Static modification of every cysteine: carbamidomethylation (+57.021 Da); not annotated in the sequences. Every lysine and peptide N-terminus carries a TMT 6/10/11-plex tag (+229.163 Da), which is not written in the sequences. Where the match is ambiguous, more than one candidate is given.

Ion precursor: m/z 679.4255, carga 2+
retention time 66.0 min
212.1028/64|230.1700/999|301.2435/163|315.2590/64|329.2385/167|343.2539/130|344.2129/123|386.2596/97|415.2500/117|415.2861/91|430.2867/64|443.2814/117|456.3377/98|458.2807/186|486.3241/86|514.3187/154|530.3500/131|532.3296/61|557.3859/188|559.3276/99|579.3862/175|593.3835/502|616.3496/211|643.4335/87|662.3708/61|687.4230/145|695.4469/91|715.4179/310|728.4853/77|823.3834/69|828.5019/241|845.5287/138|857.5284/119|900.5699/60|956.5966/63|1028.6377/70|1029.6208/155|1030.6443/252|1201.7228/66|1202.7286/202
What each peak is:
230.1700,tag ion
301.2435,a1
329.2385,b1
430.2867,a2
458.2807,b2
530.3500,y3
559.3276,b3
593.3835,b7++
616.3496,b4
643.4335,y4
687.4230,a5
715.4179,b5
828.5019,b6
900.5699,y7
1029.6208,y8
Assignment: VETGVLKPG
P(correct): 0.99
Modifications: only the fixed ones; Formula: C56[13C]8H110N12[15N]2O17; Calculated mass: 1356.8382 Da; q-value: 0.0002; Protein: Elongation factor 1-alpha 1 (Eef1a1, P10126); Taxon: Mus musculus; Precursor neutral mass: 1356.836 Da

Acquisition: Sample: Mus musculus. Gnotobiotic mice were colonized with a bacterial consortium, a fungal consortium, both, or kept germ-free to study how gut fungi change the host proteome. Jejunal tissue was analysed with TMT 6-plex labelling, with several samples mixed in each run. Jejunal tissue lysed by bead-beating, trypsin digested, TMT 6-plex labelled, C18 nanoLC 120 min gradient, Orbitrap Fusion Lumos with MS2 and MS3 (SPS) acquisition. Proteins were cut into peptides with trypsin. Acquisition details: instrument Orbitrap Fusion Lumos, fragmentation HCD.